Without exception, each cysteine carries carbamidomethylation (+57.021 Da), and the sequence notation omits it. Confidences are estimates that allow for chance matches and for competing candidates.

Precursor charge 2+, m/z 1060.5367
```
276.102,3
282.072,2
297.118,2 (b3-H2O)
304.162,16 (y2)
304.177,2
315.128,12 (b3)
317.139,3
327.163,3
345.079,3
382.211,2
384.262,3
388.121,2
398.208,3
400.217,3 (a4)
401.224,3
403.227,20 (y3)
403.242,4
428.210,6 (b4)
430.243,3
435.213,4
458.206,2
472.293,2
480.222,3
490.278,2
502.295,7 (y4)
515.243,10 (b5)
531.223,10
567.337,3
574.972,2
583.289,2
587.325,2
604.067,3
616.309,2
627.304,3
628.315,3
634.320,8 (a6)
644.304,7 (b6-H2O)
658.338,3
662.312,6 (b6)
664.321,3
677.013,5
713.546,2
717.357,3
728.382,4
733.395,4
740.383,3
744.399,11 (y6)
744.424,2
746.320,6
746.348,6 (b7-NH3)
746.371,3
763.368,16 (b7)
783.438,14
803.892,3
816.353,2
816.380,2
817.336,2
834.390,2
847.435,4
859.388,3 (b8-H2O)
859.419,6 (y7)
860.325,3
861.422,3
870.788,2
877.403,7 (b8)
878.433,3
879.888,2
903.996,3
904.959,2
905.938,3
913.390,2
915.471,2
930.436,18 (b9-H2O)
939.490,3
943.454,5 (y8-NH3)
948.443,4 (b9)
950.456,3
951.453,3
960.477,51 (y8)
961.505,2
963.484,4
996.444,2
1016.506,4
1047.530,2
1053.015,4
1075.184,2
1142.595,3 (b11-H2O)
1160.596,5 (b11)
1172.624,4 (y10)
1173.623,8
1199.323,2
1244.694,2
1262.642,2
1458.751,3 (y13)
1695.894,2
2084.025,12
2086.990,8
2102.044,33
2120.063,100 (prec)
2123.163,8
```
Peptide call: ENALSFTNALVTDNQVVER
How sure: 99%
Chemical formula: C90H146N26O33; Explained intensity: 55%; Cleavages seen: 13 of 18; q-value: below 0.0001; Species: Schizosaccharomyces pombe; Precursor neutral mass: 2119.059 Da; Order not shown by the fragments: E1-A3, L10-V11, N14-Q15, E18-R19

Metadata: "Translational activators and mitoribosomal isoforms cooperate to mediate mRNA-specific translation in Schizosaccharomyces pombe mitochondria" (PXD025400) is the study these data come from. Taxon: Schizosaccharomyces pombe 927. Experimental condition: material: mitochondria; extract: anti-cMyc immunoprecipitate. Digestion enzyme: trypsin. Instrument = timsTOF Pro.